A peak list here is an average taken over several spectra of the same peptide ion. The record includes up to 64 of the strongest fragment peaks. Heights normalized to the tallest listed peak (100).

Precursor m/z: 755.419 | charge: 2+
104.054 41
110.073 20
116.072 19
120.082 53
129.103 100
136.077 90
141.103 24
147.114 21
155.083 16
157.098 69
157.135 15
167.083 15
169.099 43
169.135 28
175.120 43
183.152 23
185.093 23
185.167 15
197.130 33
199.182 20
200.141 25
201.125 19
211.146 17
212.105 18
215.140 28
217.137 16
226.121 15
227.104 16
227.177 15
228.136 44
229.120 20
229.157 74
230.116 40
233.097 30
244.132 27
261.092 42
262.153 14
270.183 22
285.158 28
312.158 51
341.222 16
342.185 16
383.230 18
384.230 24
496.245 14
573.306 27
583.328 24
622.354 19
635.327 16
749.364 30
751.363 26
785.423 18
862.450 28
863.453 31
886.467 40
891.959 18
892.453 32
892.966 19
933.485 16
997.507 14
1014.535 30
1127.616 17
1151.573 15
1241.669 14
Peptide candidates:
1. (+42.01)-LLNLQTYFTAGVK (99%)
PTMs: acetylation on the N-terminus | Elemental formula: C71H112N16O20 | Monoisotopic mass: 1508.8239 Da | Explained intensity: 35% | Bond coverage: 7 of 12 | Source protein: Ribosome-binding ATPase YchF (ychF, P0ABU2) | Order not fixed by the main ion series: L1-L2, F8-V12
Interpreted peaks: y1+ (147.114), y6+ (622.354), y7+ (785.423), y8+ (886.467), y9+ (1014.535), y10+ (1127.616), y11+ (1241.669), b3+ (383.230), y1-H2O+ (129.103), y2-NH3+ (229.157), y9-NH3+ (997.507), internal TAG-H2O (212.105), internal AGV (228.136), internal TAG (230.116), internal LNL (341.222), imm(F) (120.082), imm(Y) (136.077)

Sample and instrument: The sample was prepared from Escherichia coli. Ions fragmented via HCD.